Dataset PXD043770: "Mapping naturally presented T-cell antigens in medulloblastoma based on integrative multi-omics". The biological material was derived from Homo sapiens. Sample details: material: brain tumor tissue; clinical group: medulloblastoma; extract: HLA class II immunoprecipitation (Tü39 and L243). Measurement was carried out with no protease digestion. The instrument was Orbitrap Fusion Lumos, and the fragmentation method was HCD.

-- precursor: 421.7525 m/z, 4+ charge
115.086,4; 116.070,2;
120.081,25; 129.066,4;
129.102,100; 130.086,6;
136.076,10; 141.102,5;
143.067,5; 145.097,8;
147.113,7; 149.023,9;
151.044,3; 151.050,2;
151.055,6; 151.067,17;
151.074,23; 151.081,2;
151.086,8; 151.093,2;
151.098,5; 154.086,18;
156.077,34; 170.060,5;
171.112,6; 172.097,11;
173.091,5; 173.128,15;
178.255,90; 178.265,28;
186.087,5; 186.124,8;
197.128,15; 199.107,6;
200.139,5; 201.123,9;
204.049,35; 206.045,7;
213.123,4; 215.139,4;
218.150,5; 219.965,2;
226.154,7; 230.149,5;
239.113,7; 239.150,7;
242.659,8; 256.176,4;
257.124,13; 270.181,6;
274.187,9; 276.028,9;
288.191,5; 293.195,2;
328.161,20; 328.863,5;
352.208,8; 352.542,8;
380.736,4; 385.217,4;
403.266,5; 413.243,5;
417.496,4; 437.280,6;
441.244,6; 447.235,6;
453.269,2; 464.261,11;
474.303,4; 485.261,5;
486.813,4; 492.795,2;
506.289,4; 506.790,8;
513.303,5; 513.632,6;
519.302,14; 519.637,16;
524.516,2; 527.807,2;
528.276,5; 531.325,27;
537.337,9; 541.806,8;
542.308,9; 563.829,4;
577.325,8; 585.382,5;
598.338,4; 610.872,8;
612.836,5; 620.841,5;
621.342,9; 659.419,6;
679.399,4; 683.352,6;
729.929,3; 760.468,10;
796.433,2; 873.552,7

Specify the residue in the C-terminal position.
It is lysine (K).

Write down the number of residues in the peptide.
16 residues in total.

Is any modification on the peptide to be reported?
No modifications to list.

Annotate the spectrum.
| m/z | ion |
|---|---|
| 129.102 | y1-H2O |
| 531.325 | y6 |
| 120.081 | imm F |
| 519.637 | y15(3+) isotope |
| 519.302 | y15(3+) |
| 464.261 | b4 |
| 760.468 | y8 |
| 537.337 | y11(2+) |
| 201.123 | y2-NH3 |
| 610.872 | y12(2+) |
| 147.113 | y1 |
| 226.154 | b2 |
| 873.552 | y9 |
| 437.280 | y9(2+) |
| 659.419 | y7 |
| 683.352 | internal PTHFTV |
| 447.235 | b4-NH3 |
| 130.086 | y1-NH3 |
| 200.139 | y2-H2O |
| 403.266 | y4 |
| 186.087 | internal GAG |
| 513.303 | b15(3+) |
| 218.150 | y2 |
| 380.736 | y8(2+) |
| 486.813 | y10(2+) |
| 417.496 | precursor-NH3(4+) |
| 474.303 | y5 |
| 679.399 | y13(2+) |
| 729.929 | y14(2+) |
| 453.269 | y13(3+) |

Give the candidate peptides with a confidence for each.
KPTHFTVLTKGAGKAK [0.99]

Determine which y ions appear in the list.
y1, y2, y4, y5, y6, y7, y8, y9, y10, y11, y12, y13, y14 and y15.

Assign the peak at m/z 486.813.
The ion y10(2+) accounts for m/z 486.813: the last 10 residues (VLTKGAGKAK), charge 2+.

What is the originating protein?
Filamin-C (FLNC, Q14315), residues 886 to 901.

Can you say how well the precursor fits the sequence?
Using the theoretical m/z of 421.7531, one obtains an error of -1.4 ppm.